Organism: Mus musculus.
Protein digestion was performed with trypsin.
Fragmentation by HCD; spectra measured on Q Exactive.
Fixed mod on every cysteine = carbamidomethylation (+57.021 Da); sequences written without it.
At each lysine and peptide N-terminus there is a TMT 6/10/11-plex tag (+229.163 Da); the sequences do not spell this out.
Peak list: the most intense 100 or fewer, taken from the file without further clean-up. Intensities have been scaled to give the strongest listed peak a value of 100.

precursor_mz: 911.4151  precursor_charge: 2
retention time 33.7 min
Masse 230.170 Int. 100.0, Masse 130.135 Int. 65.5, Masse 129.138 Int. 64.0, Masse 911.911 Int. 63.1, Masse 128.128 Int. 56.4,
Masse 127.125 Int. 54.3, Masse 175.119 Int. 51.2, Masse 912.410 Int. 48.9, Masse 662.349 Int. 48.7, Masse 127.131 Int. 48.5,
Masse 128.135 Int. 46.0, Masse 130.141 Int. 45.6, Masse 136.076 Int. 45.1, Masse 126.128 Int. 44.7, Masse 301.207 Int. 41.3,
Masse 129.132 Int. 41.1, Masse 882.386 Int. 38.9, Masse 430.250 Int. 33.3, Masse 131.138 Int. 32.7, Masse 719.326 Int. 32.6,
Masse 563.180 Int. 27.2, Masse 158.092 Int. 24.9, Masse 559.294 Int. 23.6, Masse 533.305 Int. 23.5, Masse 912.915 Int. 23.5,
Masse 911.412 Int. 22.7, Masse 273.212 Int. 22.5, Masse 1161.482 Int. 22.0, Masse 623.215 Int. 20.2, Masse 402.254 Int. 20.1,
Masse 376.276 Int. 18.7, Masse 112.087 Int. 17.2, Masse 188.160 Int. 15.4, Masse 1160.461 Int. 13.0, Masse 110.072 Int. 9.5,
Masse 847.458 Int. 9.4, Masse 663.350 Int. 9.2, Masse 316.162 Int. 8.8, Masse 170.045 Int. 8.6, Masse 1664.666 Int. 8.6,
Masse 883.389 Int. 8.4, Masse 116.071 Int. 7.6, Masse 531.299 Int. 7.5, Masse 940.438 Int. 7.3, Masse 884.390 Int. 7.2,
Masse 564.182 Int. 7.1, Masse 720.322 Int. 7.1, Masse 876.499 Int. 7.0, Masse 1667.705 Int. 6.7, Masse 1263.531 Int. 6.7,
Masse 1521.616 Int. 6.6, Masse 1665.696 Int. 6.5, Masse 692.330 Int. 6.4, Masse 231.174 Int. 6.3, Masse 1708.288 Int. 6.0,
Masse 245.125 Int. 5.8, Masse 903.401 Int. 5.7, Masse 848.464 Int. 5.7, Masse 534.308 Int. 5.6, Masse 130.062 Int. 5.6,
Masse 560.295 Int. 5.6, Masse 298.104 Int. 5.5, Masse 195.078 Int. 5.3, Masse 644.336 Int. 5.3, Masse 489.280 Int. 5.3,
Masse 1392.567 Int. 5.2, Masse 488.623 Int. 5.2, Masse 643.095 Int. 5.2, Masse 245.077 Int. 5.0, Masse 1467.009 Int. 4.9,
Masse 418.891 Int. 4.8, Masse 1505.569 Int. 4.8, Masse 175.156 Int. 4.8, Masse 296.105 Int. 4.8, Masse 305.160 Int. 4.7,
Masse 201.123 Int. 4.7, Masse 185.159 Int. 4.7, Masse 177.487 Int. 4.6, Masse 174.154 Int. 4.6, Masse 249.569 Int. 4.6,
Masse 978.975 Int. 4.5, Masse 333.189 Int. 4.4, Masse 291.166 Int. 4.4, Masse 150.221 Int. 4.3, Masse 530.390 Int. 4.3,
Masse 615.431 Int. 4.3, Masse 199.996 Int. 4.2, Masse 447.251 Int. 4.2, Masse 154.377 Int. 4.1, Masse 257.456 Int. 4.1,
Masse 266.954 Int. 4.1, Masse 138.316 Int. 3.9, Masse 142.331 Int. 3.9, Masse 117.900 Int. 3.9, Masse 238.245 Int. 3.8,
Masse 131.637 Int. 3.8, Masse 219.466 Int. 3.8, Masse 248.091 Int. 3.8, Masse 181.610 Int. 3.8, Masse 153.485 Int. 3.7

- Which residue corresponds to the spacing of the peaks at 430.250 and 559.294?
  Gap 129.044: glutamate (E), residue mass 129.043.

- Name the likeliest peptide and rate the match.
  - AEECYYDETVASR: 99%

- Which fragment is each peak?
  112.087: R-NH3 immonium, 126.128: reporter ion, 127.125: reporter ion, 127.131: reporter ion, 128.128: reporter ion, 128.135: reporter ion, 129.132: reporter ion, 129.138: reporter ion, 130.135: reporter ion, 130.141: reporter ion, 131.138: reporter ion, 136.076: Y immonium, 158.092: y1-NH3, 175.119: y1, 201.123: int. TV, 230.170: intact tag, 231.174: intact tag 13C, 245.077: int. DE, 245.125: y2-NH3, 273.212: a1, 301.207: b1, 316.162: y3-NH3, 333.189: y3, 402.254: a2, 430.250: b2, 531.299: a3, 533.305: y5, 534.308: y5 13C, 559.294: b3, 560.295: b3 13C, 644.336: y6-H2O, 662.349: y6, 663.350: y6 13C, 719.326: b4, 720.322: b4 13C, 882.386: b5, 883.389: b5 13C, 884.390: b5 13C2, 911.412: p++, 940.438: y8, 1263.531: y10, 1392.567: y11, 1521.616: y12

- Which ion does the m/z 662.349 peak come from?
  The signal at m/z 662.349 corresponds to y6, namely the last 6 residues (ETVASR), charge 1+.

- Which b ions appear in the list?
  b1, b2, b3, b4 and b5.

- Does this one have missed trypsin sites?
  It has none.

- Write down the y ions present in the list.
  y1, y3, y5, y6, y8, y10, y11 and y12.